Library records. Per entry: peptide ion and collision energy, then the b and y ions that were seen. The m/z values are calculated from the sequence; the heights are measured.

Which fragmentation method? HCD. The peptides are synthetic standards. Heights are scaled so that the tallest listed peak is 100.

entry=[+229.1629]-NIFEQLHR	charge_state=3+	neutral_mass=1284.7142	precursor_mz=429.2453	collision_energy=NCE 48
#Mass I(rel) ion
156.593 3 y2^2
175.119 27 y1
312.178 9 y2
344.213 100 b1
425.262 6 y3
457.297 27 b2
553.320 3 y4
604.366 4 b3
682.363 2 y5
733.408 1 b4
//

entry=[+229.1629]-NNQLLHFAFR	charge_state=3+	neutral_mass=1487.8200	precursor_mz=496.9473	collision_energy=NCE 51
#Mass I(rel) ion
175.119 58 y1
322.187 8 y2
344.213 100 b1
393.224 17 y3
458.256 92 b2
475.274 100 b6^2
540.293 35 y4
586.315 74 b3
677.352 10 y5
699.399 12 b4
790.436 3 y6
//

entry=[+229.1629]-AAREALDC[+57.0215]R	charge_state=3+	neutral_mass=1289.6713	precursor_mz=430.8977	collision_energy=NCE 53
#Mass I(rel) ion
175.119 54 y1
264.676 16 b3^2
301.207 44 b1
329.198 15 b4^2
335.150 100 y2
364.716 6 b5^2
372.244 23 b2
450.177 5 y3
563.261 3 y4
634.298 5 y5
657.388 3 b4
728.425 3 b5
763.340 2 y6
//

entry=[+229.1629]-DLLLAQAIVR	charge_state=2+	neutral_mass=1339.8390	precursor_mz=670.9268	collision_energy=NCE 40
#Mass I(rel) ion
175.119 93 y1
274.187 12 y2
345.197 100 b1
387.271 7 y3
458.281 60 b2
571.365 93 b3
586.367 12 y5
657.404 30 y6
684.449 91 b4
755.486 53 b5
770.488 35 y7
883.545 63 b6
954.582 35 b7
996.656 51 y9
1067.666 9 b8
//

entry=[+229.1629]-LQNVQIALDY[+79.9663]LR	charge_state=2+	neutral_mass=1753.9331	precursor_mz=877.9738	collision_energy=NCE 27
#Mass I(rel) ion
175.119 54 y1
288.203 7 y2
343.254 69 b1
471.313 43 b2
531.233 100 y3
585.356 31 b3
646.260 24 y4
684.424 58 b4
759.344 27 y5
812.483 45 b5
830.381 58 y6
925.567 62 b6
943.465 28 y7
996.604 36 b7
1071.523 13 y8
1109.688 18 b8
1170.592 17 y9
1224.715 51 b9
1284.635 23 y10
1412.693 6 y11
1467.745 6 b10
1580.829 18 b11
//

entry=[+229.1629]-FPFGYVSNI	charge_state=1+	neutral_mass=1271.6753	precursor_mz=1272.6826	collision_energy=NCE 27
#Mass I(rel) ion
333.177 2 y3
377.239 66 b1
474.291 7 b2
621.360 28 b3
678.381 19 b4
841.445 68 b5
896.451 100 y8
940.513 74 b6
1027.545 25 b7
1141.588 33 b8
//

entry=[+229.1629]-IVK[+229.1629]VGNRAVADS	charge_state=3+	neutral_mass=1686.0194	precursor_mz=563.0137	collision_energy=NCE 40
#Mass I(rel) ion
106.050 23 y1
221.077 39 y2
292.114 6 y3
343.254 87 b1
400.294 100 b3^2
442.323 35 b2
449.828 84 b4^2
478.339 39 b5^2
535.360 48 b6^2
613.411 6 b7^2
618.321 6 y6
623.359 26 y10^2
648.929 10 b8^2
672.893 55 y11^2
698.464 10 b9^2
732.363 3 y7
733.982 6 b10^2
789.385 29 y8
888.453 19 y9
//

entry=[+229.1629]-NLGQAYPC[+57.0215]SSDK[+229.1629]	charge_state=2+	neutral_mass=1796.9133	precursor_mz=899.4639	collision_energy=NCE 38
#Mass I(rel) ion
344.213 87 b1
376.276 100 y1
457.297 30 b2
461.729 3 y6^2
491.303 10 y2
514.319 28 b3
578.335 11 y3
642.377 56 b4
665.367 13 y4
713.414 49 b5
825.397 6 y5
876.478 26 b6
922.450 57 y6
1085.513 8 y7
1156.551 5 y8
1284.609 1 y9
1341.631 3 y10
1422.652 1 b11
1454.715 1 y11
//

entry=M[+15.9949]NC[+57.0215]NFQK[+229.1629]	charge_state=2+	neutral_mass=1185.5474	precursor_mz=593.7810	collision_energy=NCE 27
#Mass I(rel) ion
262.086 44 b2
376.276 100 y1
422.116 30 b3
463.242 14 y5^2
504.334 89 y2
536.159 11 b4
651.403 45 y3
683.228 26 b5
765.446 73 y4
925.476 31 y5
//

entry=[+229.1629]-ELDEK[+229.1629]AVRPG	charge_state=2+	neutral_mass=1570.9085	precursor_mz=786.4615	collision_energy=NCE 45
#Mass I(rel) ion
173.092 40 y2
329.193 24 y3
359.213 94 b1
428.262 12 y4
428.782 8 y6^2
472.297 29 b2
493.303 17 y7^2
499.299 17 y5
537.316 28 b5^2
572.834 12 b6^2
587.324 100 b3
700.419 8 b8^2
716.366 34 b4
856.557 25 y6
985.599 53 y7
1073.624 11 b5
1100.626 8 y8
1213.710 14 y9
//

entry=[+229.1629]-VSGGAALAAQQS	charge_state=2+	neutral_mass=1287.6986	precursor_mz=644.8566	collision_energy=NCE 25
#Mass I(rel) ion
106.050 3 y1
234.108 100 y2
329.239 9 b1
362.167 27 y3
433.204 14 y4
504.241 10 y5
601.351 21 b5
672.388 73 b6
785.472 62 b7
856.509 56 b8
927.546 54 b9
1055.605 22 b10
//

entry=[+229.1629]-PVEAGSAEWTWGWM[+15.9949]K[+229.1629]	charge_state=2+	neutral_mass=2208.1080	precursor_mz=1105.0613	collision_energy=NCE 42
#Mass I(rel) ion
327.223 10 b1
376.276 61 y1
426.291 62 b2
523.311 5 y2
555.334 100 b3
626.371 36 b4
683.393 31 b5
770.425 39 b6
841.462 29 b7
952.491 3 y5
970.504 49 b8
1156.584 10 b9
1239.618 6 y7
1257.631 7 b10
1500.732 2 b12
//

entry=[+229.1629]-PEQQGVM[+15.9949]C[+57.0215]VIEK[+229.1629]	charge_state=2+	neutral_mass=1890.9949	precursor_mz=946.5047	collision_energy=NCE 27
#Mass I(rel) ion
376.276 100 y1
456.266 67 b2
505.318 67 y2
584.324 33 b3
618.402 33 y3
712.383 33 b4
868.473 33 b6
//

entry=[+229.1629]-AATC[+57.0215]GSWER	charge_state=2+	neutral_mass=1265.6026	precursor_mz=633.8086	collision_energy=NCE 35
#Mass I(rel) ion
175.119 100 y1
301.207 39 b1
304.162 6 y2
372.244 22 b2
473.292 11 b3
490.241 3 y3
577.273 2 y4
633.323 36 b4
690.344 13 b5
777.376 29 b6
794.325 5 y6
895.373 7 y7
963.456 9 b7
966.410 13 y8
1092.498 13 b8
//